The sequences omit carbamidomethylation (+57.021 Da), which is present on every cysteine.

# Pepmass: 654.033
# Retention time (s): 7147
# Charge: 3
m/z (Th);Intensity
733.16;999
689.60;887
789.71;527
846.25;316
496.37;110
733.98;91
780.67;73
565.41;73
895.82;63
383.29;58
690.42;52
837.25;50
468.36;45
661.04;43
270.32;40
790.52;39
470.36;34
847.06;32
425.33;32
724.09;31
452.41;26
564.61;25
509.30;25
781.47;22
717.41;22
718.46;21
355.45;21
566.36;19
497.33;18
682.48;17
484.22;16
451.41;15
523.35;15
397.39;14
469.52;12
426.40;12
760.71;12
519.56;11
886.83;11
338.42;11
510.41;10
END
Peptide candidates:
- GLVLLSGPGEAGQVWALHR (confidence 99%)
Mods: none | Explained intensity: 80% | Cleavages seen: 5 of 18 | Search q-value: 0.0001 | Order taken from the database: G1-V3, L5-S6, P8-A16, L17-R19
Identified fragments: b3 270.32, b4 383.29, y3 425.33, y3 13C 426.40, a5 468.36, y4 or b5 496.37, b6-18 565.41, b6-18 13C 566.36, y12^2 661.04, y13^2 689.60, y14^2 or b15^2 733.16, y15^2 789.71, y16^2 846.25

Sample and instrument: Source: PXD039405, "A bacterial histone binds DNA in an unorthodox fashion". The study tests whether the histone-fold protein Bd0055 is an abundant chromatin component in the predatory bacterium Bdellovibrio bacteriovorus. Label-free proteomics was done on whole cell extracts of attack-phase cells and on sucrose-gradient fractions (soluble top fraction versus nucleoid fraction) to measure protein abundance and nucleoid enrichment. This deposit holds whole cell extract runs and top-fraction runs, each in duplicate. Sample conditions: organism: Bdellovibrio bacteriovorus; material: cells; extract: sucrose gradient top fraction (soluble cytosolic proteins); method: LTQ Orbitrap Velos, CID, 120 min stepped gradient. The protease used was trypsin. Peptide fragmentation: CID. Fragments were measured at unit resolution, so match them within 0.5 m/z.